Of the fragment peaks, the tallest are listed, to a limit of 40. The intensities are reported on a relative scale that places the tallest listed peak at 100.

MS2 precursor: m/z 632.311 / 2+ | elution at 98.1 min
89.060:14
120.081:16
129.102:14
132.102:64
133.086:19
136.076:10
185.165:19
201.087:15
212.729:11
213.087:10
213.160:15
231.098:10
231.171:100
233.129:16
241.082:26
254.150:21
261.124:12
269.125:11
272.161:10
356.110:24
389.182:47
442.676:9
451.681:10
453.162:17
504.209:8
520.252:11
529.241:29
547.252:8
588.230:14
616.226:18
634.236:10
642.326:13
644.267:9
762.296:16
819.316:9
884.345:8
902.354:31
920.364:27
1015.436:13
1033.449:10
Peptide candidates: {"EEDPYQGTIVL": "almost certain"}
Chemical formula: C56H86N12O21; Bond coverage: 6 of 10; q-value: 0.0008; From protein: Methionine synthase (MTR, Q99707); Protein positions: 767-777; Protein's organism: Homo sapiens; Stretches of unproven order: E1-Y5
Matched peaks: 132.102: y1; 136.076: imm(Y); 213.087: internal-DP; 213.160: y2-H2O; 231.098: a2; 231.171: y2; 233.129: internal-PY-CO; 241.082: b2-H2O; 254.150: internal-GTI-H2O; 261.124: internal-PY; 272.161: internal-GTI; 356.110: b3-H2O; 389.182: internal-PYQ; 453.162: b4-H2O; 504.209: internal-DPYQ; 547.252: internal-PYQGT; 616.226: b5-H2O; 634.236: b5; 762.296: b6; 819.316: b7; 902.354: b8-H2O; 920.364: b8; 1015.436: b9-H2O; 1033.449: b9

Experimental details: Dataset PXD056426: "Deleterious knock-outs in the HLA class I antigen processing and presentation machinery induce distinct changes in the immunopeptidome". Organism of origin: Homo sapiens. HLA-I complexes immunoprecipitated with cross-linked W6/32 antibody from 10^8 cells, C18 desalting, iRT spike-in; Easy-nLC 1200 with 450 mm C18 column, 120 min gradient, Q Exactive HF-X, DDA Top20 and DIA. Sample conditions: strain: HAP1; material: cultured cells; extract: HLA class I immunopeptides (W6/32 immunoprecipitation). Peptides analyzed as is, no protease digest. Fragmentation was done with HCD.